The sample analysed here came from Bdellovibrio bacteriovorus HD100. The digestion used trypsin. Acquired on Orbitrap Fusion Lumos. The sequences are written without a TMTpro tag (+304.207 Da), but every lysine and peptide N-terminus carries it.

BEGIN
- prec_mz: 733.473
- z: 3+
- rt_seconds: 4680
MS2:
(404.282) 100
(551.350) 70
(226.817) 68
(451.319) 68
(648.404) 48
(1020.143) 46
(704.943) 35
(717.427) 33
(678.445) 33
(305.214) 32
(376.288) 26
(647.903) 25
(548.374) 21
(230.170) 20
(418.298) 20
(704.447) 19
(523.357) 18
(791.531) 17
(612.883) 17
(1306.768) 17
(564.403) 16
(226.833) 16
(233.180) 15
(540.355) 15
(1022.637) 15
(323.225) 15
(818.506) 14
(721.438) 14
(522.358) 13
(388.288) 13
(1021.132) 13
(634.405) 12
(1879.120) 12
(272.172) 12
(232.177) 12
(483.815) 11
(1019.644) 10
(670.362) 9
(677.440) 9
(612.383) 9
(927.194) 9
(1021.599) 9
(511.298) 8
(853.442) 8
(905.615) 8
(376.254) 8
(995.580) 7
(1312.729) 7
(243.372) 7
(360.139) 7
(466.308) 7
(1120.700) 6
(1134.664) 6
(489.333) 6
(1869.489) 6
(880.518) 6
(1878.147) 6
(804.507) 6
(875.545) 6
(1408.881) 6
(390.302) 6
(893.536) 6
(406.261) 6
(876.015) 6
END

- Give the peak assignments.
  451.319 [y1], 564.403 [y2], 678.445 [y3], 791.531 [y4], 406.261 [b1], 483.815 [b4^2], 540.355 [b5^2], 612.383 [b7^2], 647.903 [b8^2], 704.447 [b9^2], 551.350 [y8-H2O^2], 305.214 [tag ion]

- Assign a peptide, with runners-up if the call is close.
  TKGAIGSALLNLK (confidence 99%)

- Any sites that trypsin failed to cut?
  Yes, 1; the enzyme did not cut after K2.